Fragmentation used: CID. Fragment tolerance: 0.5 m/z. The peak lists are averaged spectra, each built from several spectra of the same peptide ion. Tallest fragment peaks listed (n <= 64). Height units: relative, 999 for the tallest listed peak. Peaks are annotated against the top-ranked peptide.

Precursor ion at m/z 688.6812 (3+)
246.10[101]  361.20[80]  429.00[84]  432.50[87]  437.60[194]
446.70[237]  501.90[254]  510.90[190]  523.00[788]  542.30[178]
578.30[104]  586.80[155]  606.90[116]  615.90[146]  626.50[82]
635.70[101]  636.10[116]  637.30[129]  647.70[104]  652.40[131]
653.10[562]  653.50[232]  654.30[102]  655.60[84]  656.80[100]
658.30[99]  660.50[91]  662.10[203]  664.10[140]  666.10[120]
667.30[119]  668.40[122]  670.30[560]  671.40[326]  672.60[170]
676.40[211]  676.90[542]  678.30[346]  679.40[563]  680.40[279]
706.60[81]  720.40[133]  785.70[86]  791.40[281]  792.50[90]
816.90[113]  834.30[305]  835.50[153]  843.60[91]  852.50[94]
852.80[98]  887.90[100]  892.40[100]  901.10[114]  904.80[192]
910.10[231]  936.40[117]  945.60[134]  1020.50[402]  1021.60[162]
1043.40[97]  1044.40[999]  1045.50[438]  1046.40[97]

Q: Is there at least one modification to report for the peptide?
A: Yes, as follows: carbamidomethylation on C14.

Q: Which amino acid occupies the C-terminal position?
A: Arginine (R).

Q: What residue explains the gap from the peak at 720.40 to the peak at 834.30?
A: It works out to 113.90, which fits asparagine (N) (residue mass 114.04).

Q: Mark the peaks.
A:
246.10 y2+ +AR
361.20 y3+ +D
720.40 y6+ +C[Carbamidomethyl]QA
834.30 y7+ +N
1044.40 y9+ +PI
523.00 y9++
586.80 y10++ +Q
637.30 y11++ +T
678.30 b7+
791.40 b8+ +L
892.40 b9+ +T
446.70 b9++
1020.50 b10+ +Q
510.90 b10++
615.90 b12++ +PI
816.90 b15++ +NC[Carbamidomethyl]Q
852.50 b16++ +A
910.10 b17++ +D
945.60 b18++ +A
501.90 b10-H2O++
606.90 b12-H2O++
792.50 b8+ iso1
1021.60 b10+ iso1
1045.50 y9+ iso1

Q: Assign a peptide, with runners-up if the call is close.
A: GHSLPSVLTQPINC[Carbamidomethyl]QADAR
Confidence: 99%

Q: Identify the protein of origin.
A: RNA-binding protein involved in heterochromatin assembly dri1 (dri1, O13801), residues 210 to 228.

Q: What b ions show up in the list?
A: b7, b8, b9, b10, b12, b15, b16, b17 and b18.

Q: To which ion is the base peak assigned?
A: That's y9+ at m/z 1044.40, in other words the last 9 residues (PINCQADAR), charge 1+.